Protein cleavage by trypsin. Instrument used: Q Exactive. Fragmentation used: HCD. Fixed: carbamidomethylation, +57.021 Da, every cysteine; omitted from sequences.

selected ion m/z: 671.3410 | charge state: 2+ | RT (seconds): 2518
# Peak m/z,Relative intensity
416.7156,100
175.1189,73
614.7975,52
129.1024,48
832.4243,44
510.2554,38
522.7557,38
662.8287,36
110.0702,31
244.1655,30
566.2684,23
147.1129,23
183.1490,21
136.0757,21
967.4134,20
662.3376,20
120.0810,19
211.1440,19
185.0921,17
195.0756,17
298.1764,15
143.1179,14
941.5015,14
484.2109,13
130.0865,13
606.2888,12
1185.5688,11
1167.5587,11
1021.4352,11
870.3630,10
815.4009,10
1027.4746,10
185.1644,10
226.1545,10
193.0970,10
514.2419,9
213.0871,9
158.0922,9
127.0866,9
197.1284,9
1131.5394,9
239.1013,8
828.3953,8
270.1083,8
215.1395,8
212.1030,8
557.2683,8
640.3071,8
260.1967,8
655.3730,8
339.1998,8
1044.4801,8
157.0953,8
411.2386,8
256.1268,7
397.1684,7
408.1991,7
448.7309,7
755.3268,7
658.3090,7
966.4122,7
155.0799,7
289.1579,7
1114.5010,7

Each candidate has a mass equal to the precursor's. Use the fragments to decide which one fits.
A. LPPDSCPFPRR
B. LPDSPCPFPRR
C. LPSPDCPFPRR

Candidate C, LPSPDCPFPRR. The number of matched b and y ions is 9 for A, 9 for B and 11 for C.

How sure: 99%
Fragment ions: 120.0810 = imm F; 157.0953 = internal-PS-CO; 158.0922 = y1-NH3; 175.1189 = y1; 183.1490 = a2; 185.0921 = internal-PS; 211.1440 = b2; 213.0871 = internal-PD; 298.1764 = b3; 397.1684 = internal-PSPD; 408.1991 = y6-NH3++; 416.7156 = y6++; 510.2554 = b5; 514.2419 = y8-NH3++; 522.7557 = y8++; 557.2683 = y9-H2O++; 566.2684 = y9++; 606.2888 = y10-NH3++; 614.7975 = y10++; 655.3730 = y5-NH3; 662.3376 = parent-H2O++; 662.8287 = parent-NH3++; 815.4009 = y6-NH3; 832.4243 = y6; 1027.4746 = y8-NH3; 1114.5010 = y9-NH3; 1131.5394 = y9; 1167.5587 = b10